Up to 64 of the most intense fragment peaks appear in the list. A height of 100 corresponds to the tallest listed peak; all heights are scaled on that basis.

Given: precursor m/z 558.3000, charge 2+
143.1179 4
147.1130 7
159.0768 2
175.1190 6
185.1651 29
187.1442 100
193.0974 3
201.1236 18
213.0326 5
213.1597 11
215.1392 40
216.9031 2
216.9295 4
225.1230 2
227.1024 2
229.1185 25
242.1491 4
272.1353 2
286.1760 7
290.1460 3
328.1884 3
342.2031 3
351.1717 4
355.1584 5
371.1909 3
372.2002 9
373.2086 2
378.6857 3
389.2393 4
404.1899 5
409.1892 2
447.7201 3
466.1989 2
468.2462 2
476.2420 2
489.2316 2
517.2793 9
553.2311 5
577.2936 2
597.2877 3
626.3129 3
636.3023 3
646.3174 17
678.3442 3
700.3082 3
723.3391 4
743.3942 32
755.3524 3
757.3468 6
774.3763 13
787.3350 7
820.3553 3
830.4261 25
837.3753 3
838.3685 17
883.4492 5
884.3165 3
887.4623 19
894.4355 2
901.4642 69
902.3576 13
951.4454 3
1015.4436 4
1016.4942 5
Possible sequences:
1. TLASPEQLEK, confident
Formula: C48H82N12O18; Calculated monoisotopic mass: 1114.5870 Da; Matched intensity: 51%; Bond coverage: 5 of 9; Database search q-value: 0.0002; Species: Bos taurus; Neutral mass: 1114.585 Da; Order not shown by the fragments: T1-L2, P5-Q7, L8-E9
Assignments: 147.1130 -> y1+, 159.0768 -> internal AS, 187.1442 -> a2+, 215.1392 -> b2+, 227.1024 -> internal PE, 242.1491 -> internal QL, 286.1760 -> b3+, 371.1909 -> internal EQL, 372.2002 -> y6++, 373.2086 -> b4+, 389.2393 -> y3+, 468.2462 -> internal PEQL, 597.2877 -> internal PEQLE, 743.3942 -> y6+, 830.4261 -> y7+, 883.4492 -> y8-H2O+, 901.4642 -> y8+

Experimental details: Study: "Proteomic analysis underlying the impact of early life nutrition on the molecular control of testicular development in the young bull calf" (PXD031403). Sample origin: Bos taurus. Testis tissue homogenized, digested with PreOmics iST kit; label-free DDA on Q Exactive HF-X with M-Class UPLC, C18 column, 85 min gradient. Cleavage enzyme: trypsin. Fragmentation was carried out by HCD.